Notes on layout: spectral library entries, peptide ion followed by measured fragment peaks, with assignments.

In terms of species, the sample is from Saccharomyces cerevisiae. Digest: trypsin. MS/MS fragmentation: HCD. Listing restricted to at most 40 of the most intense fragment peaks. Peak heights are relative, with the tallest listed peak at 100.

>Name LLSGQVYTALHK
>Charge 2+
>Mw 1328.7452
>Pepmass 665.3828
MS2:
	199.181	100 = a2
	1103.587	62 = y10
	732.407	44 = y6
	227.176	31 = b2
	284.173	27 = y2
	831.472	26 = y7
	110.072	23 = imm. H
	273.120	20 = int(SGQ)
	1016.563	19 = y9
	569.344	18 = y5
	120.081	18
	136.077	18 = imm. Y
	101.071	16 = imm. Q
	147.113	15 = y1
	129.102	13 = y1-H2O
	266.162	12 = y2-H2O
	468.297	11 = y4
	372.189	10 = int(SGQV)
	145.062	9 = int(SG)
	601.808	8
	201.125	8 = int(LS)
	130.087	8 = y1-NH3
	397.259	8 = y3
	186.088	7 = int(GQ)
	552.303	7 = y10(2+)
	314.210	7 = b3
	957.487	6
	602.825	6
	959.537	6 = y8
	386.203	6 = int(LSGQ)
	1086.578	5 = y10-NH3
	860.889	5
	586.303	5
	175.119	5
	162.088	5
	689.333	4
	485.275	4
	255.111	4 = int(SGQ-H2O)
	228.136	4 = int(QV)
	942.515	4 = y8-NH3
Conf.: secure, 99%

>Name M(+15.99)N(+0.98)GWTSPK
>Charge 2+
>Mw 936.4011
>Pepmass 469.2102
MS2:
	244.167	100 = y2
	675.349	60 = y6
	331.200	40 = y3
	790.377	37 = y7
	437.211	35 = precursor-CH4SO(2+)
	432.248	35 = y4
	800.361	28
	147.113	26 = y1
	129.103	24 = y1-H2O
	226.156	20 = y2-H2O
	618.327	20 = y5
	120.081	18
	159.092	17 = imm. W
	221.130	16
	110.071	15
	263.071	14 = b2
	199.072	14 = b2-CH4SO
	217.064	14
	130.087	11 = y1-NH3
	130.066	10
	400.685	9
	460.690	9
	101.072	9
	369.120	8
	428.204	8
	153.066	8
	171.078	8
	181.062	8
	767.459	7
	533.309	7
	581.353	7
	320.093	7 = b3
	782.354	7
	670.366	7
	772.367	6 = y7-H2O
	630.260	6
	256.095	5 = b3-CH4SO
	532.311	5
	136.076	5
	348.677	5
Conf.: secure, 99%